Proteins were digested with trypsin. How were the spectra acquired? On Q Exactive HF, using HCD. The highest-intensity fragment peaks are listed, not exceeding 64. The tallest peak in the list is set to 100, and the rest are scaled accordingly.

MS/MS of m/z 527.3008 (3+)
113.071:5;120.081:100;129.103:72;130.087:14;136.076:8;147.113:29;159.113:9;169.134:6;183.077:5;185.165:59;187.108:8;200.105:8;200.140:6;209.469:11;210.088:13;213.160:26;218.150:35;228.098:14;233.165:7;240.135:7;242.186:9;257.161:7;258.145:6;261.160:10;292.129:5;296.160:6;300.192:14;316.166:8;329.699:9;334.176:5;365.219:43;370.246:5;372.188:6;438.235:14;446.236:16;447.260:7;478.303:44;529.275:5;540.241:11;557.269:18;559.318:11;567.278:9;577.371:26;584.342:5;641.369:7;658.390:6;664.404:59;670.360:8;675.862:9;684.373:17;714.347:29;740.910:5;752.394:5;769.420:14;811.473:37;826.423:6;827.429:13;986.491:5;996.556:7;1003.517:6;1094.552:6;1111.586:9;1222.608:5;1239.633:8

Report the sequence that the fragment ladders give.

Since the precursor at m/z 527.3008 has charge 3+, its neutral mass is 1578.881 Da.

For the y series, read from the C-terminus and start from water plus a proton (19.018):
y1 147.113: +128.095 = K
y2 218.150: +71.037 = A
y3 365.219: +147.069 = F
y4 478.303: +113.084 = L/I
y5 577.371: +99.068 = V
y6 664.404: +87.033 = S
y7 811.473: +147.069 = F
y9 996.556: +185.083 = perhaps A + N, or G + Q (order unknown)
y10 1111.586: +115.030 = D
y11 1239.633: +128.047 = Q
Remainder from the last y ion to MH+: 340.25 = an unresolved gap

b series, read from the N-terminus, beginning at a proton (1.007):
b2 213.160: +212.153 = perhaps L/I + V (order unknown)
b? 584.342: +371.182 = an unresolved gap
b? 641.369: +57.027 = G
b? 769.420: +128.051 = Q
b? 1003.517: +234.097 = perhaps A + Y, or F + S, or H + P (order unknown)

Joining the ladders at b 213.160 and y 1239.633: 128.10 = K

Partial sequence: <gap 212.153>KQDGQFSVLFAK. L is written for L/I.

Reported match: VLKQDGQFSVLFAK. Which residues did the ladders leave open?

212.153 = VL (calculated 212.152)
Whole peptide: calculated 1578.877 Da, measured 1578.881.

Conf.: near certain, 99%
Assigned peaks: 120.081 is imm. F; 129.103 is y1-H2O+; 185.165 is a2+; 664.404 is y6+; 478.303 is y4+; 365.219 is y3+; 811.473 is y7+; 218.150 is y2+; 147.113 is y1+; 213.160 is b2+; 577.371 is y5+; 684.373 is y12++; 300.192 is int. SVL; 130.087 is y1-NH3+; 769.420 is b7+; 261.160 is int. LF; 1111.586 is y10+; 675.862 is y12-NH3++; 159.113 is int. SV-CO; 242.186 is int. LK; 316.166 is int. FSV-H2O; 187.108 is int. SV; 1239.633 is y11+; 641.369 is b6+; 447.260 is int. FSVL; 996.556 is y9+; 233.165 is int. LF-CO; 257.161 is int. KQ; 1003.517 is b9+; 372.188 is int. KQD; 200.140 is y2-H2O+; 1094.552 is y10-NH3+; 1222.608 is y11-NH3+; 752.394 is b7-NH3+; 986.491 is b9-NH3+; 740.910 is y13++; 584.342 is b5+; 334.176 is int. FSV; 370.246 is int. LKQ